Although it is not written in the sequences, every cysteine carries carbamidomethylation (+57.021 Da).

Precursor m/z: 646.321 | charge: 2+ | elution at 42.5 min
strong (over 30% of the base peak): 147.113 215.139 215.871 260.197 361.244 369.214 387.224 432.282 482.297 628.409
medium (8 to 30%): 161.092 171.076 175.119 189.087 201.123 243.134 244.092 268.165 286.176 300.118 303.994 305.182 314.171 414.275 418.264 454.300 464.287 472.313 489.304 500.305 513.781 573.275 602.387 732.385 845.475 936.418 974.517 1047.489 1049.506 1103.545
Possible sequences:
- TSEELNEALSAK (prob. 99%)
Modified residues: none | Formula: C53H90N14O23 | Theoretical neutral mass: 1290.6303 Da | Species: Bos taurus | Observed mass: 1290.627 Da | Stretches of unproven order: T1-S2, N6-E7, S10-A11
Marked peaks: y1 at 147.11, y3 at 305.18, y4 at 418.26, y5 at 489.30, y7 at 732.39, y8 at 845.48, y9 at 974.52, b2 at 189.09, y2-NH3 at 201.12, b2-H2O at 171.08, b3-H2O at 300.12, a2 at 161.09, EAL internal at 314.17

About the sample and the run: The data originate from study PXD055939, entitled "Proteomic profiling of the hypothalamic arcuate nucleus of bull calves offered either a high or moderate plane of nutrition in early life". Derived from Bos taurus. The sample: material: hypothalamic arcuate nucleus. Proteins were proteolysed with trypsin. Peptides were fragmented with HCD and the spectra were recorded on Q Exactive HF.